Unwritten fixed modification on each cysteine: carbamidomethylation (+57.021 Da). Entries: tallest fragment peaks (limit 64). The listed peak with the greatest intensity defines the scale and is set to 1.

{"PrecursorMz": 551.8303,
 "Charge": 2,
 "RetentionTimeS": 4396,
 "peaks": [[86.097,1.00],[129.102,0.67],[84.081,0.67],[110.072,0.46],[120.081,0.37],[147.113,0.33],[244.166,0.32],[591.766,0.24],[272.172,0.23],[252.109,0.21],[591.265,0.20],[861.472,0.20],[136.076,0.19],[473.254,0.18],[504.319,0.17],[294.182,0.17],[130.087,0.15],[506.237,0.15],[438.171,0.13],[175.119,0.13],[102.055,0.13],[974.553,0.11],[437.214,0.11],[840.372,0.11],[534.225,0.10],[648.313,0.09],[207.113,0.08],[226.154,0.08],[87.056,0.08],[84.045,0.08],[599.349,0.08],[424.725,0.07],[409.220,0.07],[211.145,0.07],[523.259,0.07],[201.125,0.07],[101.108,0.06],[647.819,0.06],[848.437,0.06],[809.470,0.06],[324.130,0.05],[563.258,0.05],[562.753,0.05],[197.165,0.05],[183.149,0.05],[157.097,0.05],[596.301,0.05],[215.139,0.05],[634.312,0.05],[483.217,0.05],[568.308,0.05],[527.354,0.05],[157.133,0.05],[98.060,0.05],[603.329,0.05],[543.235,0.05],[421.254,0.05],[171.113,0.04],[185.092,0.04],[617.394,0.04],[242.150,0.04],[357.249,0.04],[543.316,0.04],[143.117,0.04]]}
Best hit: KLDELPIFK (99%)
Explained intensity: 48% | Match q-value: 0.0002 | Source protein: Histone-lysine N-methyltransferase SETD2 (SETD2, Q9BYW2) | Protein positions: 629-637 | Organism: Homo sapiens | Order not shown by the fragments: D3-E4, P6-I7
Peaks accounted for: 147.113: y1+ | 294.182: y2+ | 504.319: y4+ | 617.394: y5+ | 861.472: y7+ | 974.553: y8+ | 599.349: b5+ | 809.470: b7+ | 129.102: y1-H2O+ | 130.087: y1-NH3+ | 101.108: a1+ | 543.316: precursor-NH3++ | 84.045: imm E-H2O | 84.081: imm K-NH3 | 86.097: imm L/I | 102.055: imm E | 120.081: imm F

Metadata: Taxonomy: Homo sapiens. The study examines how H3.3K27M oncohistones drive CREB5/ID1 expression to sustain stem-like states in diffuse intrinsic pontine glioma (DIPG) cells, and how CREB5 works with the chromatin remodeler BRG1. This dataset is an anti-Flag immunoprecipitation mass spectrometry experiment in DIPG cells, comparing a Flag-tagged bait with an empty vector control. Sample details: material: cells; extract: anti-Flag immunoprecipitation. Cleavage enzyme: trypsin. The mass spectrometer used was Q Exactive HF, with HCD as the fragmentation method.